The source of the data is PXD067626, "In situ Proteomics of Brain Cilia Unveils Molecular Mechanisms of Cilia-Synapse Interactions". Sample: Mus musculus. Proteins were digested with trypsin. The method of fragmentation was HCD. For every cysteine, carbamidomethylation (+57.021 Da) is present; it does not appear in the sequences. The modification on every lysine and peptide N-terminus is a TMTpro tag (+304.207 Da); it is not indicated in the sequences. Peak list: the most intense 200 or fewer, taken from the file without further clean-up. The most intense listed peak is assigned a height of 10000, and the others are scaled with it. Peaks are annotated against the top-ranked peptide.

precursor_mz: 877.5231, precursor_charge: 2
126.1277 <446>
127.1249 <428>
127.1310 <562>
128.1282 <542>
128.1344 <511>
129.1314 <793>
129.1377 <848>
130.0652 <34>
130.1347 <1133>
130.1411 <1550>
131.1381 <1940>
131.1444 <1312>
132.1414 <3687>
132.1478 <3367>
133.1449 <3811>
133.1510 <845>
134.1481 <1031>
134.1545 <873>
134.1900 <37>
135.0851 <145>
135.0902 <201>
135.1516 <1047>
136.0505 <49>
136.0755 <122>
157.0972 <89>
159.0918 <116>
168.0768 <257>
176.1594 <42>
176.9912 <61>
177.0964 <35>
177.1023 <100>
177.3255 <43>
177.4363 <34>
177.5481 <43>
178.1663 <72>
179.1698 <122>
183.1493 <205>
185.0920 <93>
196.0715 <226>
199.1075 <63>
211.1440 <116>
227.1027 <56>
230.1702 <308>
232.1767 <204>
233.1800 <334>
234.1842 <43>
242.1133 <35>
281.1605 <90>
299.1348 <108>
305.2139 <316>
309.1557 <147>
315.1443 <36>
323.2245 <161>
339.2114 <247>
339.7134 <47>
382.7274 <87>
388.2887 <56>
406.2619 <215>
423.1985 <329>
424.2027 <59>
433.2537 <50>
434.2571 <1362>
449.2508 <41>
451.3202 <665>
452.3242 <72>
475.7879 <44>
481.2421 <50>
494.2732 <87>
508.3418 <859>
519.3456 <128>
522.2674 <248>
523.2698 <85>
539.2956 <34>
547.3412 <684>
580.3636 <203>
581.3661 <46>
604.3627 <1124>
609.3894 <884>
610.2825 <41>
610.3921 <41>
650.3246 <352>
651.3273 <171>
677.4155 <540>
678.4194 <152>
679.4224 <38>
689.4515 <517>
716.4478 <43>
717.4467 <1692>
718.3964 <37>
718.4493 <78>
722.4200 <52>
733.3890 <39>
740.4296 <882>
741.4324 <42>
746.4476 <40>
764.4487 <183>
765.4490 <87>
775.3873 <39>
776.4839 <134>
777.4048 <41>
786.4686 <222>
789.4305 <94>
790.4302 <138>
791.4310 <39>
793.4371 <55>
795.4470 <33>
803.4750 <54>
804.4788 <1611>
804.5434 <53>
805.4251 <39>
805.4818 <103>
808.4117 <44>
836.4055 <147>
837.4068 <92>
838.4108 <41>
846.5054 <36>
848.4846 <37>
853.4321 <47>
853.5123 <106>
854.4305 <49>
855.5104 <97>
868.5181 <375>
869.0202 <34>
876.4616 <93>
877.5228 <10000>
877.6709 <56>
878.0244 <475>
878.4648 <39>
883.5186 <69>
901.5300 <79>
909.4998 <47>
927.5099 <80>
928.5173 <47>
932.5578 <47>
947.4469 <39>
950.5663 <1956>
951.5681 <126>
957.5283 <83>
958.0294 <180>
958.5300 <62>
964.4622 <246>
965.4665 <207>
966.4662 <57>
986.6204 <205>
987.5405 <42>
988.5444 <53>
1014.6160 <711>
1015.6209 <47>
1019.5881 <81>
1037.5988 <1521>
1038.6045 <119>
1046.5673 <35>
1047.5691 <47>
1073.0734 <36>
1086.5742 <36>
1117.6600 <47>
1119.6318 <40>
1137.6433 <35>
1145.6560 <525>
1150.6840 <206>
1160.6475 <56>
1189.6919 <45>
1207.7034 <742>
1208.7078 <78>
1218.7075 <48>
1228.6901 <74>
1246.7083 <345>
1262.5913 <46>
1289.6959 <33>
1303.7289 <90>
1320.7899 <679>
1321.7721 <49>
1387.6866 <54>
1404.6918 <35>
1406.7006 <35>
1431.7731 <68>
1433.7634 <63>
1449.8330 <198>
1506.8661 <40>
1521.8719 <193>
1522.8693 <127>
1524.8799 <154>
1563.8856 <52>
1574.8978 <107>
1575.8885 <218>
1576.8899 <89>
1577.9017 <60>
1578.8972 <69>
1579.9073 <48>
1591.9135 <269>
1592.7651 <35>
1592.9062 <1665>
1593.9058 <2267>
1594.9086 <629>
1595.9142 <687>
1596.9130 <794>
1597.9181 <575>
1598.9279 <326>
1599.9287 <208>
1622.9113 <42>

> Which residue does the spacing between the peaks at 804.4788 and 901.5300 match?
Gap 97.0512: proline (P), residue mass 97.0528.

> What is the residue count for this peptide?
11 residues long.

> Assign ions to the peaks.
451.3202 y1 +K, 508.3418 y2 +G, 609.3894 y3 +T, 740.4296 y4 +M, 853.5123 y5 +I, 950.5663 y6 +P, 475.7879 y6²⁺, 1037.5988 y7 +S, 1150.6840 y8 +I, 1207.7034 y9 +G, 1320.7899 y10 +L, 434.2571 b1 +E, 547.3412 b2 +L, 604.3627 b3 +G, 717.4467 b4 +I, 804.4788 b5 +S, 901.5300 b6 +P, 1014.6160 b7 +I, 1145.6560 b8 +M, 1246.7083 b9 +T, 1303.7289 b10 +G, 722.4200 y4-H2O, 932.5578 y6-H2O, 1019.5881 y7-H2O, 1189.6919 y9-H2O, 786.4686 b5-H2O, 883.5186 b6-H2O, 1228.6901 b9-H2O, 406.2619 a1, 519.3456 a2, 689.4515 a4, 776.4839 a5, 986.6204 a7, 1117.6600 a8, 1218.7075 a9, 868.5181 parent-H2O²⁺, 877.5228 parent²⁺, 157.0972 internal-SP-CO, 183.1493 internal-PI-CO, 185.0920 internal-SP, 211.1440 internal-PI, 305.2139 intact tag, 126.1277 reporter, 127.1249 reporter, 127.1310 reporter, 128.1282 reporter, 128.1344 reporter, 129.1314 reporter, 129.1377 reporter, 130.1347 reporter, 130.1411 reporter, 131.1381 reporter, 131.1444 reporter, 132.1414 reporter, 132.1478 reporter, 133.1449 reporter, 133.1510 reporter, 134.1481 reporter, 134.1545 reporter, 135.1516 reporter, 452.3242 y1+i, 610.3921 y3+i, 718.4493 b4+i, 741.4324 y4+i, 805.4818 b5+i, 869.0202 parent-H2O²⁺+i, 878.0244 parent²⁺+i, 951.5681 y6+i, 1015.6209 b7+i, 1038.6045 y7+i, 1208.7078 y9+i

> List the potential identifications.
{"ELGISPIMTGK": "99%"}

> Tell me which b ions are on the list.
b1, b2, b3, b4, b5, b6, b7, b8, b9 and b10.

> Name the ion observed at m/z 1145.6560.
What appears at m/z 1145.6560 is b8, namely the first 8 residues (ELGISPIM), charge 1+.